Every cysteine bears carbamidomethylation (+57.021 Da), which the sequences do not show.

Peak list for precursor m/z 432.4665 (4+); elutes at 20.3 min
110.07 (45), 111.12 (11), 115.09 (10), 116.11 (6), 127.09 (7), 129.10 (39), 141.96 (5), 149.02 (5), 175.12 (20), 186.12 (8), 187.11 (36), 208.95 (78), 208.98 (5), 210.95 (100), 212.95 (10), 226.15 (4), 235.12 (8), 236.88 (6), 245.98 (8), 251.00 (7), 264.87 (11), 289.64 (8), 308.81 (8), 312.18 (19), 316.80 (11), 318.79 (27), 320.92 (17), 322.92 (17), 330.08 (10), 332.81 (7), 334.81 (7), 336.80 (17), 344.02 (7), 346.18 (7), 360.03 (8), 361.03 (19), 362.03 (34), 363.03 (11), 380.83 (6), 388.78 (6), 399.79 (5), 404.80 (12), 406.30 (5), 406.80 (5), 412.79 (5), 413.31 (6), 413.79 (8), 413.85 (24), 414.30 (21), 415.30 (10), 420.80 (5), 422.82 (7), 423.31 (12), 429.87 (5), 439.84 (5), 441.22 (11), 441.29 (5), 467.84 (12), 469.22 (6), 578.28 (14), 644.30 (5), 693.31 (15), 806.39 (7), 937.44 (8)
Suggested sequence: DVKPHNVMIDHEHR
Certainty: high
Modifications: none
Error: -0.0 ppm
Share of listed intensity explained: 23%
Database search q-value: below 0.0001
Protein: Casein kinase II subunit alpha (CSNK2A1, P33674)
Organism: Oryctolagus cuniculus
Observed mass: 1725.837 Da
Stretches of unproven order: D1-P4, H5-N6
What each peak is:
| m/z | ion |
|---|---|
| 175.12 | y1 +R |
| 312.18 | y2 +H |
| 441.22 | y3 +E |
| 578.28 | y4 +H |
| 289.64 | y4²⁺ |
| 693.31 | y5 +D |
| 806.39 | y6 +I |
| 937.44 | y7 +M |
| 469.22 | y7²⁺ |
| 644.30 | y10²⁺ +HNV |
| 429.87 | y10³⁺ |
| 346.18 | b6²⁺ |
| 187.11 | a2 |
| 110.07 | imm. H |

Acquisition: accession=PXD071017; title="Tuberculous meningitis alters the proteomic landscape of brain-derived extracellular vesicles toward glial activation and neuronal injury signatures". Sample from Oryctolagus cuniculus. Conditions of this sample: material: brain-derived extracellular vesicles. The enzyme used for digestion was trypsin. The spectra were recorded on Orbitrap Exploris 240.